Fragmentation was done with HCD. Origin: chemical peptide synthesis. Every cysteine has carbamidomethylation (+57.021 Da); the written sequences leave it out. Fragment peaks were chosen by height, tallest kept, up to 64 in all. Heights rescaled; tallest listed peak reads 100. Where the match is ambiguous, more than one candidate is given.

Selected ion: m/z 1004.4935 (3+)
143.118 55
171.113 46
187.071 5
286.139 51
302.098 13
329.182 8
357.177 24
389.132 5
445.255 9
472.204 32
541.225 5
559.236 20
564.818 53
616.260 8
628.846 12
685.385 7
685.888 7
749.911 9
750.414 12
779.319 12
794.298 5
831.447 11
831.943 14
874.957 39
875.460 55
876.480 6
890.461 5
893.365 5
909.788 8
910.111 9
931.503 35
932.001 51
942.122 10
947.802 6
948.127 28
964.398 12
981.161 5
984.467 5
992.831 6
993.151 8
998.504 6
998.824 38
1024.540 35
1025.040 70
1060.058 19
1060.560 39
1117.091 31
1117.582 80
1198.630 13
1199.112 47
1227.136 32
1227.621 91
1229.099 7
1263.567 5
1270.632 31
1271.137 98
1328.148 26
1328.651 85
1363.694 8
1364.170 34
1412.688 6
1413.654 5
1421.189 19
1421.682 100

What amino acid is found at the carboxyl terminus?
R, that is, arginine.

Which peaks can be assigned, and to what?
445.26 (y8^2), 564.82 (y11^2), 628.85 (y12^2), 685.39 (y13^2), 749.91 (y14^2), 831.45 (y15^2), 874.96 (y16^2), 931.50 (y17^2), 1024.54 (y18^2), 1060.06 (y19^2), 1117.09 (y20^2), 1198.63 (y21^2), 1227.14 (y22^2), 1270.63 (y23^2), 1328.15 (y24^2), 1363.69 (y25^2), 1421.19 (y26^2), 171.11 (b2), 286.14 (b3), 357.18 (b4), 472.20 (b5), 559.24 (b6), 616.26 (b7), 779.32 (b8), 893.37 (b9), 964.40 (b10), 1263.57 (b12), 1412.69 (y26-NH3^2), 541.23 (b6-H2O), 143.12 (a2), 329.18 (a4), 998.50 (precursor-H2O^3), 998.82 (precursor-NH3^3), 187.07 (DA internal), 302.10 (DAD internal), 389.13 (DADS internal), 685.89 (y13^2 isotope), 750.41 (y14^2 isotope), 831.94 (y15^2 isotope), 875.46 (y16^2 isotope), 932.00 (y17^2 isotope), 1025.04 (y18^2 isotope), 1060.56 (y19^2 isotope)

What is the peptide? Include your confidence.
* AVDADSGYNAWLSYELQPAAGGSRIPFR: 0.99

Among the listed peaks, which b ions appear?
b2, b3, b4, b5, b6, b7, b8, b9, b10 and b12.

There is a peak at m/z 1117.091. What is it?
The peak at m/z 1117.091 belongs to y20^2, i.e. the last 20 residues (NAWLSYELQPAAGGSRIPFR), charge 2+.

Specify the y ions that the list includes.
y8, y11, y12, y13, y14, y15, y16, y17, y18, y19, y20, y21, y22, y23, y24, y25 and y26.